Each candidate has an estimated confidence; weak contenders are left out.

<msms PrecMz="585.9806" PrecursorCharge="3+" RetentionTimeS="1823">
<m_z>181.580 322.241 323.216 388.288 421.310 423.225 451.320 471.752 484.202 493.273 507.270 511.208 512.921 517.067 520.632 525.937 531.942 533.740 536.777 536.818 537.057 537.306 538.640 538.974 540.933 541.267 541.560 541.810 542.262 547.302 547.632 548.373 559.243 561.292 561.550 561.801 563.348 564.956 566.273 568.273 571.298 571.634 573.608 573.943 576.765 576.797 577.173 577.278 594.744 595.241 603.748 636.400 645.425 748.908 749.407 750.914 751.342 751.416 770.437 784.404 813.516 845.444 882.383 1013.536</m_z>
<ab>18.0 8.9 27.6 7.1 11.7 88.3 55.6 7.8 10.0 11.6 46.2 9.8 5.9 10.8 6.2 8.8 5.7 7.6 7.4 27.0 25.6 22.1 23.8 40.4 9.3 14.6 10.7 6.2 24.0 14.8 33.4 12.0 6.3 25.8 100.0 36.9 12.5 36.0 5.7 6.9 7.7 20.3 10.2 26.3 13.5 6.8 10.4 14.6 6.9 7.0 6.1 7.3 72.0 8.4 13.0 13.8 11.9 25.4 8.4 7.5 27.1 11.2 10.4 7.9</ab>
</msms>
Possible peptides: {"(+304.21)-EREGS(+79.97)PAPPK(+304.21)": 0.99}
Elemental formula: C61[13C]14H125N16[15N]4O25P; Error: -0.8 ppm; Explained intensity: 30%; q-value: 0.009; From protein: Protein mono-ADP-ribosyltransferase PARP14 (Parp14, Q2EMV9); Protein positions: 1396-1405; Species: Mus musculus; Order not fixed by the main ion series: E1-S5, P6-A7
Peak assignments: 323.216 (y3++), 423.225 (b5-H3PO4++), 451.320 (y1), 471.752 (b6-H3PO4++), 507.270 (b7-H3PO4++), 548.373 (y2), 645.425 (y3), 813.516 (y5), 845.444 (b5-H3PO4), 1013.536 (b7-H3PO4)

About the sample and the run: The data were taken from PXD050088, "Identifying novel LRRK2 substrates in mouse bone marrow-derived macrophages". Sample source (organism): Mus musculus. The sample: material: bone marrow-derived macrophages. The protein sample was treated with trypsin for digestion. Mass spectrometer Orbitrap Eclipse, fragmentation CID.